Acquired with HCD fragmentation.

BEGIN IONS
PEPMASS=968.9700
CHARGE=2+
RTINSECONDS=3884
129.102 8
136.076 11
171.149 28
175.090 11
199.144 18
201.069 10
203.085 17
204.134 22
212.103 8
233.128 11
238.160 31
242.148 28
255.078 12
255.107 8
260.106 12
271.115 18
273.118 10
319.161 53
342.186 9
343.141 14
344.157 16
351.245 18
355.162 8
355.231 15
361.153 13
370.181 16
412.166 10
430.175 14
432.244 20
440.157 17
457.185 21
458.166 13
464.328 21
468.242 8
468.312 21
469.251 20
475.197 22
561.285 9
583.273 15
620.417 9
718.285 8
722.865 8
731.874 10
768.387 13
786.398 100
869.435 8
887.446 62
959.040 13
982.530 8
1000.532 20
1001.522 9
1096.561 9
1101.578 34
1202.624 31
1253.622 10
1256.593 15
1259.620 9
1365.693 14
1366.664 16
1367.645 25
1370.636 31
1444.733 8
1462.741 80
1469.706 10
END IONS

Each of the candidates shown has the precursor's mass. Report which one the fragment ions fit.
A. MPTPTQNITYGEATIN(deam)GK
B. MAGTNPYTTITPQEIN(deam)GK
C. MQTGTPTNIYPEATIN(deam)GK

Chosen: B (MAGTNPYTTITPQEIN(deam)GK). The b and y ion matches total 3 for A, 16 for B and 5 for C.

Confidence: confident
Peak annotations:
mz,ion
129.102,y1-18
136.076,Imm-Y
175.090,a2
203.085,b2
204.134,y2
212.103,NP internal
255.107,GTN-18 internal
260.106,b3
273.118,GTN internal
319.161,y3
343.141,b4-18
344.157,AGTN internal
355.162,PQE internal
361.153,b4
432.244,y4
457.185,b5-18
458.166,b5-17
468.242,PQEI internal
475.197,b5
561.285,y5
583.273,PQEIN(deam) internal
718.285,b7-17
722.865,y13-18^2+
731.874,y13^2+
768.387,y7-18
786.398,y7
869.435,y8-18
887.446,y8
1000.532,y9
1101.578,y10
1202.624,y11
1365.693,y12
1444.733,y13-18
1462.741,y13